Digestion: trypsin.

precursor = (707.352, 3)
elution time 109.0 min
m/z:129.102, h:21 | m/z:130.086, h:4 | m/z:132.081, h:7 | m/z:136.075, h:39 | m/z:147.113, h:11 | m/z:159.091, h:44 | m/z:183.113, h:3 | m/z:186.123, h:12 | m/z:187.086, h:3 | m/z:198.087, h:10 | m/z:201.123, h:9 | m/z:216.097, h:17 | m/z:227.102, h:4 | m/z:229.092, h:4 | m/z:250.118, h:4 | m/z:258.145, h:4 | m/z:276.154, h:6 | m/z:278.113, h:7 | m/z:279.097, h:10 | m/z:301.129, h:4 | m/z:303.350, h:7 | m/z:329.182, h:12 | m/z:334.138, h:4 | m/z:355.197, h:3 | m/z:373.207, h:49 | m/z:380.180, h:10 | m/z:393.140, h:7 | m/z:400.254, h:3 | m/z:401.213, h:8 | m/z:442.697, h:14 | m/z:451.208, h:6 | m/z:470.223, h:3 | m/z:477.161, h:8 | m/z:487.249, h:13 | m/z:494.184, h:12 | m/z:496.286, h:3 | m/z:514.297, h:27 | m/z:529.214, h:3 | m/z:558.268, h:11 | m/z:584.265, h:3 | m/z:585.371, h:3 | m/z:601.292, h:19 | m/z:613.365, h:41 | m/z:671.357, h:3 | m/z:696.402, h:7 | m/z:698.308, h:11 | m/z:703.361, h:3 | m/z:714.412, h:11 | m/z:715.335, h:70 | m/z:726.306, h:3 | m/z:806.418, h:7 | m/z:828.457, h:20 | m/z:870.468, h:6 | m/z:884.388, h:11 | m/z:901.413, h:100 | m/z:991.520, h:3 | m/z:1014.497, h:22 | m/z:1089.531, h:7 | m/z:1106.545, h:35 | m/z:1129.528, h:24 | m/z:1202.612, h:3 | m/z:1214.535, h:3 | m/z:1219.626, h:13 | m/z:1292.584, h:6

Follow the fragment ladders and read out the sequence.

The precursor m/z of 707.352 at charge 3+ translates to a neutral mass of 2119.034 Da.

y series, reading in from the C-terminus, initial value water plus a proton (19.018):
y1 147.113: +128.095 = K
y2 276.154: +129.041 = E
y3 373.207: +97.053 = P
y4 487.249: +114.042 = N
y5 601.292: +114.043 = N
y6 715.335: +114.043 = N
y7 901.413: +186.078 = W
y8 1014.497: +113.084 = L/I
y9 1129.528: +115.031 = D
y10 1292.584: +163.056 = Y
MH+ exceeds the last y ion by 827.46, corresponding to residues not identified by this step

Take a proton (1.007) as the start and read the b series from the N-terminus:
b2 186.123: +185.116 = a gap (could be G + K, in either order)
b? 401.213: +215.090 = a gap (could be N + T, or Q + S, in either order)
b? 514.297: +113.084 = L/I
b? 613.365: +99.068 = V
b? 714.412: +101.047 = T
b? 828.457: +114.045 = N
b? 991.520: +163.063 = Y
b? 1106.545: +115.025 = D
b? 1219.626: +113.081 = L/I

Result: (185.116 Da)(215.090 Da)LVTNYDLWNNNPEK, incomplete where a mass is shown. Mass does not tell L from I, so L stands for either.

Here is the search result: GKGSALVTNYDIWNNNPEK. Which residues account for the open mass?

Gap 185.116 -> GK (185.116)
Gap 215.090 -> GSA (215.091)
Calculated mass 2119.033 Da; observed 2119.034 Da.

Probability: 99%
Ions assigned: y7 901.41; y6 715.34; y3 373.21; imm(W) 159.09; b7 613.37; imm(Y) 136.08; b11 1106.55; b6 514.30; y9 1129.53; y8 1014.50; y1-H2O 129.10; b9 828.46; y5 601.29; int. TN 216.10; y7-NH3++ 442.70; b12 1219.63; y4 487.25; b2 186.12; int. TNYD 494.18; int. GSAL 329.18; y6-NH3 698.31; y1 147.11; b8 714.41; y7-NH3 884.39; int. TN-H2O 198.09; int. YD 279.10; int. VT 201.12; b5 401.21; int. NYD 393.14; b8-H2O 696.40; int. NY 278.11; y10 1292.58; y7++ 451.21; y2 276.15; int. PE 227.10; int. NN 229.09; y2-H2O 258.15; int. WN 301.13; int. NY-CO 250.12; y1-NH3 130.09; b12-NH3 1202.61; int. VT-H2O 183.11; y4-NH3 470.22; y5-NH3 584.27; a7 585.37; b10 991.52; b6-H2O 496.29; int. WNNN 529.21; b13++ 703.36; y3-H2O 355.20